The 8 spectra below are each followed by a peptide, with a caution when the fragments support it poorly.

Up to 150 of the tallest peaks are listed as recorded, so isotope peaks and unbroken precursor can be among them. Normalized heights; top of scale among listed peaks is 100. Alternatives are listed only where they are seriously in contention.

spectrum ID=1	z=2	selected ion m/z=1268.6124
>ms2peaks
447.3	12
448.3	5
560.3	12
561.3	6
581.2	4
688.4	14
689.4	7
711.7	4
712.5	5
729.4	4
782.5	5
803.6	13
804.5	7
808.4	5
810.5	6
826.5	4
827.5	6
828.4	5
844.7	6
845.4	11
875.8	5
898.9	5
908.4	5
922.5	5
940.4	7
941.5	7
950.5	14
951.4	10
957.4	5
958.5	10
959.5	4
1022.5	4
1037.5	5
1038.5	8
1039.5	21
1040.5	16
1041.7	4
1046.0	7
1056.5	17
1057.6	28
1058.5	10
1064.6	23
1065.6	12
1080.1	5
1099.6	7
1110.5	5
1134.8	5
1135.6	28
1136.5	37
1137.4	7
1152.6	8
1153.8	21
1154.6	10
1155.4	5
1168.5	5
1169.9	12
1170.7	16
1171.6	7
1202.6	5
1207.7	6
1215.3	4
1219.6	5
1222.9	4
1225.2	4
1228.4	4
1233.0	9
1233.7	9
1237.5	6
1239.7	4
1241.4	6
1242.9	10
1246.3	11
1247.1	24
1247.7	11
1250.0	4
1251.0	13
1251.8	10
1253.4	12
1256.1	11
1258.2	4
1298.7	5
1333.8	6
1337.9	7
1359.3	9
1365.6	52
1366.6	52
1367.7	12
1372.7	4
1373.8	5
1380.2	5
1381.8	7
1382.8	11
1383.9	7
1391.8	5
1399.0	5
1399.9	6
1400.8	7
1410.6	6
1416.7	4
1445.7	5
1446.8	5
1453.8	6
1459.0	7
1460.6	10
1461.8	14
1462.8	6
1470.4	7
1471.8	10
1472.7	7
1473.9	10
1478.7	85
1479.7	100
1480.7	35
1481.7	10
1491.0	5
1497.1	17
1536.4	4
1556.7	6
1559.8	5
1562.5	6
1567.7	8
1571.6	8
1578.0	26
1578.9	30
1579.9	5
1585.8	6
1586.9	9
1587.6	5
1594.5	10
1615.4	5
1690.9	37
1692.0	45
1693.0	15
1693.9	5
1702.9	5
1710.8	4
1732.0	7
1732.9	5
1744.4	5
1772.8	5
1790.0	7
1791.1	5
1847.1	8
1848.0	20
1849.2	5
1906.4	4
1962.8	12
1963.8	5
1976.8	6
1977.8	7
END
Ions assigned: none made
Plausible peptides: unknown

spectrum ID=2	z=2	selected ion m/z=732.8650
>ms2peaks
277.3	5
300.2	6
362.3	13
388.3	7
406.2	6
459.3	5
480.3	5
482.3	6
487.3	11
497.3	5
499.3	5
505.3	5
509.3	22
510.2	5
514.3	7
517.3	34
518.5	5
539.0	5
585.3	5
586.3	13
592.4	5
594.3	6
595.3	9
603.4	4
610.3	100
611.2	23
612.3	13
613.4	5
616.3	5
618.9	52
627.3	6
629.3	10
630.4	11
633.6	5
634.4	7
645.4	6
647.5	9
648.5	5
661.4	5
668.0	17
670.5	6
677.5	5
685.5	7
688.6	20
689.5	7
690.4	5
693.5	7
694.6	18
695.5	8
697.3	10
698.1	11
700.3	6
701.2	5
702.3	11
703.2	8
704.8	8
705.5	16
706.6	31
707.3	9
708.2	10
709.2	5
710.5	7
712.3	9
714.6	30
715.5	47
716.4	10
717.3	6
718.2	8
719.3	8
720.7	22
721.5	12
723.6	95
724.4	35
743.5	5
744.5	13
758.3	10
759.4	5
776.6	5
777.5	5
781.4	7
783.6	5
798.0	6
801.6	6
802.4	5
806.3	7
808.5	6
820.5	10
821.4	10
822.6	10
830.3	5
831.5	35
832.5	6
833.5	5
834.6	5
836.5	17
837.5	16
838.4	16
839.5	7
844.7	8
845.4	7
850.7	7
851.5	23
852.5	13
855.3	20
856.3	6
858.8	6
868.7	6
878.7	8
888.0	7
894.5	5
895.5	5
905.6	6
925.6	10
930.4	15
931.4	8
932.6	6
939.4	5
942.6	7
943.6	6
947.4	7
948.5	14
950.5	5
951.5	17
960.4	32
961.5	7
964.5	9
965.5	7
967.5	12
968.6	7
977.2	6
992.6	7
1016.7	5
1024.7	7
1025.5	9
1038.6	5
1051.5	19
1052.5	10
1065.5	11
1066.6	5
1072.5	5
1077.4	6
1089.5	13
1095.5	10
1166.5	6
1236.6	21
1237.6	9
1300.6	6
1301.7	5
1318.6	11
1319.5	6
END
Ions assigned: 388.3 y3 +QLK | 517.3 y4 +E | 630.4 y5 +L | 744.5 y6 +N | 831.5 y7 +S | 960.4 y8 +E | 1089.5 y9 +E | 1236.6 y10 +F | 618.9 y10++ | 505.3 b4 | 634.4 b5 +E | 948.5 b8 +SNL | 1077.4 b9 +E | 1318.6 b11 +QL | 499.3 y4-H2O | 1072.5 y9-NH3 | 487.3 b4-H2O | 616.3 b5-H2O | 930.4 b8-H2O | 1300.6 b11-H2O | 723.6 prec-H2O++ | 518.5 y4 isotope | 832.5 y7 isotope | 961.5 y8 isotope | 1237.6 y10 isotope | 1319.5 b11 isotope
Plausible peptides:
- EVFEESNLEQLK (confidence 0.99)
Organism: Magallana gigas

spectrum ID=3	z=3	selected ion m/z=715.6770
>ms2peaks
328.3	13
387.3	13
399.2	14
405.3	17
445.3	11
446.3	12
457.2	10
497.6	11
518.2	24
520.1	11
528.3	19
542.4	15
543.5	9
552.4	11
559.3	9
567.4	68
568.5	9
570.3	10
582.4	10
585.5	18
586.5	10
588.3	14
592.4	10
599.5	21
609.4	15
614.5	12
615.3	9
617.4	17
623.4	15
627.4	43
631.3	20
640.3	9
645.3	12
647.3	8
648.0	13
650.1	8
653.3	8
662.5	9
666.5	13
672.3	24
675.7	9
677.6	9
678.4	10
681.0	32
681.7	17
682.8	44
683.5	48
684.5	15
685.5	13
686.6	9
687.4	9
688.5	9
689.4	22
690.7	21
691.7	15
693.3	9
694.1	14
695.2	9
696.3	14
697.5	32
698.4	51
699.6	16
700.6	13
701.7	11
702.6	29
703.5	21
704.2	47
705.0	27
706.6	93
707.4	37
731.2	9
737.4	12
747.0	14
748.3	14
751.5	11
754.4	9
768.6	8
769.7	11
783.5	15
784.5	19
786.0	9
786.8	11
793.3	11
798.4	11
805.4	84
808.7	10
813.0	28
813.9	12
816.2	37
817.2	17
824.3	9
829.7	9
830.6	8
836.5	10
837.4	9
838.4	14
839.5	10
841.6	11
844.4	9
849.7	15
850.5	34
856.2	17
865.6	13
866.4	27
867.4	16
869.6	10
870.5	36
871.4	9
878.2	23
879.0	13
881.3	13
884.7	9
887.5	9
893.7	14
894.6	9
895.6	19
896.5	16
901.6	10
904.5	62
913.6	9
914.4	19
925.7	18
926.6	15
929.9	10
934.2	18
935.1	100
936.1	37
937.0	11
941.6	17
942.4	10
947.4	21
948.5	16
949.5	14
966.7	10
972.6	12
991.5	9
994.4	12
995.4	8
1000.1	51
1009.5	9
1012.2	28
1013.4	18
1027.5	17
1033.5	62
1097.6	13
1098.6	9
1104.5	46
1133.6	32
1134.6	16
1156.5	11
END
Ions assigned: none made
Plausible peptides: no confident match

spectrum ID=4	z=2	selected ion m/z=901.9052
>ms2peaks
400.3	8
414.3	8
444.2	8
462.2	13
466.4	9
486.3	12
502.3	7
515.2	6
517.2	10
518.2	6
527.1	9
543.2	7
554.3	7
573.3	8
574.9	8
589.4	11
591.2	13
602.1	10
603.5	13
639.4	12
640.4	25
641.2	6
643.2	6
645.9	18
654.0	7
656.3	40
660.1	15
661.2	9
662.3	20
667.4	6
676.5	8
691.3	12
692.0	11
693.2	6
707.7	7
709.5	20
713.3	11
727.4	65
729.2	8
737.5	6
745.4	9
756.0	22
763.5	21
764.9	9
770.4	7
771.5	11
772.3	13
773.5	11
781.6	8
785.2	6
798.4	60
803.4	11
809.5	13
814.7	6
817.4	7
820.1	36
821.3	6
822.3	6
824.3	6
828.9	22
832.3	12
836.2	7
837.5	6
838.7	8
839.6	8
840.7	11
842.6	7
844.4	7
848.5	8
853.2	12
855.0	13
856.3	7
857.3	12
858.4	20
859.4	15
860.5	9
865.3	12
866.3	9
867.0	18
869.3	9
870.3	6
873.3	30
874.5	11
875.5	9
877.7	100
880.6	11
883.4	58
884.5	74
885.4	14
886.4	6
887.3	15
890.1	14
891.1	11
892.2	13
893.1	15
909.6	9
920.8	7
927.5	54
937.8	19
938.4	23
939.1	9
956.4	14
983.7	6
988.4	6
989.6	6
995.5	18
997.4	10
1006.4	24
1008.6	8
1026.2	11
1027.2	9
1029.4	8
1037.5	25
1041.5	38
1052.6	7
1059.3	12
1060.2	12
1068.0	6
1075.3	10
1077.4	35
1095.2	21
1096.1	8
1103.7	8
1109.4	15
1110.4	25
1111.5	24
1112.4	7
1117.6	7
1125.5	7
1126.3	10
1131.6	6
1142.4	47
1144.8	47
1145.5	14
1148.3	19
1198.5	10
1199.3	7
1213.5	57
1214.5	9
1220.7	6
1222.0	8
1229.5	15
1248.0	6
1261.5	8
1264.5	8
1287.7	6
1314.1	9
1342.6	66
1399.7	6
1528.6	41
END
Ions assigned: none made
Plausible peptides: not identified

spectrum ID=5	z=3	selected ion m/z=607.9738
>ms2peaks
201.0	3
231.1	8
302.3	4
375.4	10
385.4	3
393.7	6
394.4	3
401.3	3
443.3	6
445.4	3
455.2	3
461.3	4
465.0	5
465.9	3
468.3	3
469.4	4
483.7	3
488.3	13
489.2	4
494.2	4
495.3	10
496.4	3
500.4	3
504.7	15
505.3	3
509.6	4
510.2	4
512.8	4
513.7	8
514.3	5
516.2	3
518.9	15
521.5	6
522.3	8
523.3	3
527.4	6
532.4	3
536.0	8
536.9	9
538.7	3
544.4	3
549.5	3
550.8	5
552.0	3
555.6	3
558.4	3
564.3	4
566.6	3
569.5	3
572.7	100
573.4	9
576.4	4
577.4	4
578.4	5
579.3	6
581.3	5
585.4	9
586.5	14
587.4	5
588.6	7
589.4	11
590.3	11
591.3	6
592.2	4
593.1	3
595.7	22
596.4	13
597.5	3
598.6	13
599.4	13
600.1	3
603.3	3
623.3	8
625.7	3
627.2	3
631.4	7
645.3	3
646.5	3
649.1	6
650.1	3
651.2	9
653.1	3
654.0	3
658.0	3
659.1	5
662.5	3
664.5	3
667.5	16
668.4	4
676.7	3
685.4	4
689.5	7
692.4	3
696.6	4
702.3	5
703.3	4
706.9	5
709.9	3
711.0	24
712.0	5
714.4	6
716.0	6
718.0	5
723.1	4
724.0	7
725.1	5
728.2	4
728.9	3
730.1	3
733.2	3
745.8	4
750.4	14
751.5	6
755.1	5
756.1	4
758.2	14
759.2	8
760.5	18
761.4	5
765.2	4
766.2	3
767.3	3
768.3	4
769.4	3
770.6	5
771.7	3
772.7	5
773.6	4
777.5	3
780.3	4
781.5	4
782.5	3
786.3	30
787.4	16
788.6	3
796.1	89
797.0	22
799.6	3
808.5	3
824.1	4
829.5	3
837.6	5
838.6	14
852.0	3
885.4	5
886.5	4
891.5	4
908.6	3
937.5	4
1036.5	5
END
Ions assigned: 375.4 y3 +AER | 488.3 y4 +L | 603.3 y5 +D | 750.4 y6 +F | 711.0 y12++ | 760.5 y13++ +V | 796.1 y14++ +A | 231.1 b2 +TE | 401.3 b4 +AV | 516.2 b5 +D | 645.3 b6 +E | 758.2 b7 +L | 667.5 b12++ | 489.2 y4 isotope | 751.5 y6 isotope | 759.2 b7 isotope
Plausible peptides:
- TEAVDELKNAFDLAER selected as M+1 (confidence 0.90)

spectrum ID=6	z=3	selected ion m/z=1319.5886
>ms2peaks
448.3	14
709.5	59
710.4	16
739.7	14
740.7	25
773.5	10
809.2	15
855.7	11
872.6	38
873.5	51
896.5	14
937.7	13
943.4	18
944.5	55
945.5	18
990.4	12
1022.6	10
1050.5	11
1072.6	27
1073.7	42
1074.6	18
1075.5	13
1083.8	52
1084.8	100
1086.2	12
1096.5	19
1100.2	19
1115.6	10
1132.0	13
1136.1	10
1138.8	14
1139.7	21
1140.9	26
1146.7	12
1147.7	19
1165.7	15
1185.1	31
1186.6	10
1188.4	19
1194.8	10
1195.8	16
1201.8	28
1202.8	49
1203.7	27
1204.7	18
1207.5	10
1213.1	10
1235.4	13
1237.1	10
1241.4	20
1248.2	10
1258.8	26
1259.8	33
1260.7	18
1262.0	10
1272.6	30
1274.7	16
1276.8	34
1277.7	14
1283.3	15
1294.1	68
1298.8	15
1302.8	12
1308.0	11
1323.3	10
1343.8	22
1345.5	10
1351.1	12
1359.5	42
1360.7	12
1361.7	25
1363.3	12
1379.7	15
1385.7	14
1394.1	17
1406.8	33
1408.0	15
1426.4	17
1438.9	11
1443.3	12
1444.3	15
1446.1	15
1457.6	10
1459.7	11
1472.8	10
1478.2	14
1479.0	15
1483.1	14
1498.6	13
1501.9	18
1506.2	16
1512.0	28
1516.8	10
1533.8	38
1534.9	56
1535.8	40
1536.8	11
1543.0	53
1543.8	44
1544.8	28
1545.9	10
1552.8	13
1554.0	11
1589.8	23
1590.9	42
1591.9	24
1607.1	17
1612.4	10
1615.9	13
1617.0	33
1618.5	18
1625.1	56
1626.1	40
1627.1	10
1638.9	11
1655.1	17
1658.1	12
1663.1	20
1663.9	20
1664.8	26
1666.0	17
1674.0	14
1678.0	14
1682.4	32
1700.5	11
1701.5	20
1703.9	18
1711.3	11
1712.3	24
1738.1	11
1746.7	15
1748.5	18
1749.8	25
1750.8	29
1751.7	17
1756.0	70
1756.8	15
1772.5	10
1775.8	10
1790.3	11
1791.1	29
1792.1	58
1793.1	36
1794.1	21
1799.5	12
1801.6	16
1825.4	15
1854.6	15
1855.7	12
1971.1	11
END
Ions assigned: none made
Plausible peptides: no confident match

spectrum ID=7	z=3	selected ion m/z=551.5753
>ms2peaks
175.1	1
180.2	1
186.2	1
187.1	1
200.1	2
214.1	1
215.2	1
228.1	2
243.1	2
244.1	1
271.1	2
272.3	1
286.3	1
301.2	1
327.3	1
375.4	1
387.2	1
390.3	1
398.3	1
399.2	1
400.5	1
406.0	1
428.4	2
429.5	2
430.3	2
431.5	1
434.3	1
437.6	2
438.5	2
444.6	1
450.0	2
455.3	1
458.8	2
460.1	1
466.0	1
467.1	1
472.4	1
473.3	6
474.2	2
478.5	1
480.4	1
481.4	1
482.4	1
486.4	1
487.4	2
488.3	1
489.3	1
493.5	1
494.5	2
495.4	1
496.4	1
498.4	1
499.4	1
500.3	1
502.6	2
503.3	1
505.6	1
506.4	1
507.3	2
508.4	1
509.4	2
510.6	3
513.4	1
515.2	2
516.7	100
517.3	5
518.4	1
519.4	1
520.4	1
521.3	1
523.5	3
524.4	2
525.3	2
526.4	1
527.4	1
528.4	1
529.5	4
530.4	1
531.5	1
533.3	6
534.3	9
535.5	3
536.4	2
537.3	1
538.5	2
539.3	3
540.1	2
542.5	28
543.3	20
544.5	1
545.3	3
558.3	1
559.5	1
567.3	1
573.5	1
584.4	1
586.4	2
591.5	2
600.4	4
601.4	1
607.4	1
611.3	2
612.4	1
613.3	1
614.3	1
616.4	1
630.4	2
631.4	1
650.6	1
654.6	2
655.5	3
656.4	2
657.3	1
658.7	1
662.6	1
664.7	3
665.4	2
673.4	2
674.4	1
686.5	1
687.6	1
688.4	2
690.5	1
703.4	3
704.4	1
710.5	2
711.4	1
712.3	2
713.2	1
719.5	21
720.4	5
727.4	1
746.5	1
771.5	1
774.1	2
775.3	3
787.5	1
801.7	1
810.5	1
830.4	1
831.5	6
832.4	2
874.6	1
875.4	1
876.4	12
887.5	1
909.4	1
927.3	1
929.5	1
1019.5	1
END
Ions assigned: none made
Plausible peptides: no peptide assigned

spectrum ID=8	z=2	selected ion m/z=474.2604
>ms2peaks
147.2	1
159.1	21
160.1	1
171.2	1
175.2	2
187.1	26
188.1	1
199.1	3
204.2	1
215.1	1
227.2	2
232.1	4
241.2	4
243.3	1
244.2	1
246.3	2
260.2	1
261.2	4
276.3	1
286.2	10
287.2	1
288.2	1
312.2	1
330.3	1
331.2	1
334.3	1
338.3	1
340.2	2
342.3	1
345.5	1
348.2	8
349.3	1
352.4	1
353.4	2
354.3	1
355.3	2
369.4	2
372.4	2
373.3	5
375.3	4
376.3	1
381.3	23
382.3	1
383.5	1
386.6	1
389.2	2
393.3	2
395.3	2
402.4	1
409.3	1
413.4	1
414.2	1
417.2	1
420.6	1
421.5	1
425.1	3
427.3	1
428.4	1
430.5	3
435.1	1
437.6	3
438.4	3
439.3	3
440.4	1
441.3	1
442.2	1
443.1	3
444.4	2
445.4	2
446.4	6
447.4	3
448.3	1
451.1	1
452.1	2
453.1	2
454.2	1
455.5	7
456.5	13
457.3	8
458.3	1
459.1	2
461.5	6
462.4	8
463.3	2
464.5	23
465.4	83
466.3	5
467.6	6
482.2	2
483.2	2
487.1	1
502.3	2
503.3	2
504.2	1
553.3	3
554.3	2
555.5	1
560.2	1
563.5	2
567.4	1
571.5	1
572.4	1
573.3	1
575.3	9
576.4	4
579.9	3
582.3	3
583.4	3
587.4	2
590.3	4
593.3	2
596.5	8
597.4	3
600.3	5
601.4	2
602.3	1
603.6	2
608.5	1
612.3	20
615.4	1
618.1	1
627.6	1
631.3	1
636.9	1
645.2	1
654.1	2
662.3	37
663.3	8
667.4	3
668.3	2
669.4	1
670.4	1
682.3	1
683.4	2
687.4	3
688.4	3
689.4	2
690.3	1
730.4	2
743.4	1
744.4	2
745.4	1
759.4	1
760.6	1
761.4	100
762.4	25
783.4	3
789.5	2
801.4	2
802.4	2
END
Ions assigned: none made
Plausible peptides: unassigned

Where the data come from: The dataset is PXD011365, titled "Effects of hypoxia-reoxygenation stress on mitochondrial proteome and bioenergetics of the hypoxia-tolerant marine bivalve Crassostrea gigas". Taxon: Magallana gigas. Protein digestion was performed with trypsin. Fragment tolerance: 0.5 m/z.